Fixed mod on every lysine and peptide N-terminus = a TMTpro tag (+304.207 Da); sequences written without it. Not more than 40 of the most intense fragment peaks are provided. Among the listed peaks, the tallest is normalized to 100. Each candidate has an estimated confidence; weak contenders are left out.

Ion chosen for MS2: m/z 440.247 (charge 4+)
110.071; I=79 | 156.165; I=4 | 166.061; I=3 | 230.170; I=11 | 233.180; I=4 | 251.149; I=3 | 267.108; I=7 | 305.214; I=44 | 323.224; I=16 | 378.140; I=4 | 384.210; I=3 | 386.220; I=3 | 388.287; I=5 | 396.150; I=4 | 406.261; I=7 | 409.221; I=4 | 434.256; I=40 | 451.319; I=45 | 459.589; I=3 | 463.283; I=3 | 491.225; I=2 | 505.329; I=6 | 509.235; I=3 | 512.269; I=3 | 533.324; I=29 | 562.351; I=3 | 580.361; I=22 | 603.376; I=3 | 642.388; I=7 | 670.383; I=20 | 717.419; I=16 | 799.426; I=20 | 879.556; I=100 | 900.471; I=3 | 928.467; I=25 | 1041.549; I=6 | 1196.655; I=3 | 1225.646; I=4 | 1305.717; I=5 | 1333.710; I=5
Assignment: EVHEELHEK
Posterior probability: 99%
Mods: only the fixed ones
Theoretical neutral mass: 1756.9605 Da
Intensity explained: 70%
Protein match: Titin (Ttn, A2ASS6)
Protein's organism: Mus musculus
Order taken from the database: none
Fragment matches:
110.071; I=79 imm H | 156.165; I=4 ? | 166.061; I=3 ? | 230.170; I=11 ? | 233.180; I=4 ? | 251.149; I=3 internal LH | 267.108; I=7 internal HE | 305.214; I=44 tag ion | 323.224; I=16 ? | 378.140; I=4 internal HEE-H2O | 384.210; I=3 ? | 386.220; I=3 ? | 388.287; I=5 ? | 396.150; I=4 internal HEE | 406.261; I=7 a(1) | 409.221; I=4 y(7)+++ | 434.256; I=40 b(1) | 451.319; I=45 y(1) | 459.589; I=3 ? | 463.283; I=3 ? | 491.225; I=2 ? | 505.329; I=6 a(2) | 509.235; I=3 internal HEEL | 512.269; I=3 b(6)-H2O++ | 533.324; I=29 b(2) | 562.351; I=3 y(2)-H2O | 580.361; I=22 y(2) | 603.376; I=3 ? | 642.388; I=7 a(3) | 670.383; I=20 b(3) | 717.419; I=16 y(3) | 799.426; I=20 b(4) | 879.556; I=100 ? | 900.471; I=3 a(5) | 928.467; I=25 b(5) | 1041.549; I=6 b(6) | 1196.655; I=3 ? | 1225.646; I=4 y(7) | 1305.717; I=5 ? | 1333.710; I=5 ?

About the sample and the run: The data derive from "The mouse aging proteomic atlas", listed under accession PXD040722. Organism of origin: Mus musculus. Sample details: strain: C57BL/6J; genotype: wild type; mixed in run: ages 6, 15, 24 and 30 months. The digesting enzyme was trypsin. Instrument: Orbitrap Fusion Lumos.